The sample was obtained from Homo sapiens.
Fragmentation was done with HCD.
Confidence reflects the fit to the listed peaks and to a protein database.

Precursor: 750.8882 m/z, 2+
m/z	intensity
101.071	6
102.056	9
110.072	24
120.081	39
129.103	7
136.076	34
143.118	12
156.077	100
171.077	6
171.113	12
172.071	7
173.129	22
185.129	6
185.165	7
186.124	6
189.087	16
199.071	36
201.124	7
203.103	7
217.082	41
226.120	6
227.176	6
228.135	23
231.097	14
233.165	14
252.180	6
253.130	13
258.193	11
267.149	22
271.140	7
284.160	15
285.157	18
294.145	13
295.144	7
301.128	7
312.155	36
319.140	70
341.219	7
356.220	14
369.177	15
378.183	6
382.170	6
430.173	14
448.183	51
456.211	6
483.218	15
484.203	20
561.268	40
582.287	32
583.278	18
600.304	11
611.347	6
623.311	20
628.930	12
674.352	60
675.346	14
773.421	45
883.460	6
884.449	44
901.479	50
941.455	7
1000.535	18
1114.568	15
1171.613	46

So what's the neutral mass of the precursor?
Mass (neutral) 1499.762 Da, computed as (m/z − 1.00728) × 2.

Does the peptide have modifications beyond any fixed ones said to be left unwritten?
No, nothing to report.

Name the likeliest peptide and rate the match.
ESIGNVQVLLEYH [secure, 99%]

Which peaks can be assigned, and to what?
101.071  immonium Q
102.056  a1
110.072  immonium H
136.076  immonium Y
143.118  internal IG-CO
156.077  y1
171.113  internal IG
172.071  internal GN
173.129  internal SI-CO
189.087  a2
199.071  b2-H2O
201.124  internal SI
217.082  b2
227.176  internal LL
228.135  internal VQ
271.140  internal GNV
285.157  internal IGN
301.128  y2-H2O
312.155  b3-H2O
319.140  y2
341.219  internal QVL
356.220  internal LLE
369.177  b4-H2O
430.173  y3-H2O
448.183  y3
483.218  b5-H2O
484.203  b5-NH3
561.268  y4
582.287  b6-H2O
583.278  b6-NH3
600.304  b6
674.352  y5
773.421  y6
884.449  y7-NH3
901.479  y7
1171.613  y10

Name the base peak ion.
That's y1 at m/z 156.077, in other words the last residue (H), charge 1+.

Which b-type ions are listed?
b2 and b6.